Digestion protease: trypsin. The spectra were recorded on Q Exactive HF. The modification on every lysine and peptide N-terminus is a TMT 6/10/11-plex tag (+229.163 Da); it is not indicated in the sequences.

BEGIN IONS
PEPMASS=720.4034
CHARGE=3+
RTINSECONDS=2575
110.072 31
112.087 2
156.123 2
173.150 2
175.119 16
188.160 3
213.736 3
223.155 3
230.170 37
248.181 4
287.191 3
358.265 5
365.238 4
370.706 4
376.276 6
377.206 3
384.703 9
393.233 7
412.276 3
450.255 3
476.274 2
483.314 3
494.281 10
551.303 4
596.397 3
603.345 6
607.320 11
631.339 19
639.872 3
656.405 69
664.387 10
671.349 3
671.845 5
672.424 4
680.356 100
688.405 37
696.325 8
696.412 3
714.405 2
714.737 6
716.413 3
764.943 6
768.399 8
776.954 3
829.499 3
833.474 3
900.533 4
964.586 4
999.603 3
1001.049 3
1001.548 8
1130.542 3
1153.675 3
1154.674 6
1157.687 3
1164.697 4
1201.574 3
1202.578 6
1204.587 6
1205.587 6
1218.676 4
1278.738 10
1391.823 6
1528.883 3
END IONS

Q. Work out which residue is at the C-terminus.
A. R, that is, arginine.

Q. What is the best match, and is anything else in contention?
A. YTHHINSIKPSFTR
Conf.: near certain

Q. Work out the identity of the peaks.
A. 110.072 (imm(H)), 112.087 (imm(R-NH3)), 175.119 (y1+), 230.170 (cleaved tag), 365.238 (a1+), 384.703 (b4++), 393.233 (b1+), 476.274 (b2-H2O+), 494.281 (b2+), 603.345 (a3+), 607.320 (y5+), 631.339 (b3+), 639.872 (y9++), 672.424 (internal-NSIK), 696.412 (y10++), 714.405 (prec-H2O+++), 714.737 (prec-NH3+++), 764.943 (y11++), 768.399 (b4+), 776.954 (b9++), 833.474 (y12++), 964.586 (y6+), 1164.697 (y8+), 1278.738 (y9+), 1391.823 (y10+), 1528.883 (y11+)